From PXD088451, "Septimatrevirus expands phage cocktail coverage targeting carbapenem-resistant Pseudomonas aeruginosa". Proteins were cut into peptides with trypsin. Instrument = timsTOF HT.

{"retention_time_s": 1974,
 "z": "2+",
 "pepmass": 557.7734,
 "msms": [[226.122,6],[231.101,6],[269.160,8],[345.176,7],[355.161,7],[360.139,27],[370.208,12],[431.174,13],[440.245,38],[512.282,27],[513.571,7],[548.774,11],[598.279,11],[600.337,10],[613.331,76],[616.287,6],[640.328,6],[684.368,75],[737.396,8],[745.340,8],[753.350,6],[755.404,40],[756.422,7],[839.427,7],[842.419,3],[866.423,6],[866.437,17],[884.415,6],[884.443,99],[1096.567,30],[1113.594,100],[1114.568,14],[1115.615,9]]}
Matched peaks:
y2 +LH	269.160
y3 +T	370.208
y5 +AA	512.282
y6 +T	613.331
y7 +A	684.368
y8 +A	755.404
y9 +E	884.443
b2 +TE	231.101
b3 +E	360.139
b4 +A	431.174
b8	745.340
y8-H2O	737.396
y9-H2O	866.437
internal TAAT	345.176
Call: TEEAATAATLH
Assignment confidence: very high
PTMs: none; Formula: C46H75N13O19; Monoisotopic mass: 1113.5302 Da; Precursor mass error: +1.8 ppm; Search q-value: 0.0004; Protein: Minor capsid protein (A0A6M4B9U3); Position in protein: 105-115; Observed mass: 1113.532 Da; Cleavage: one end was not made by the enzyme; Order not fixed by the main ion series: T1-E2, L10-H11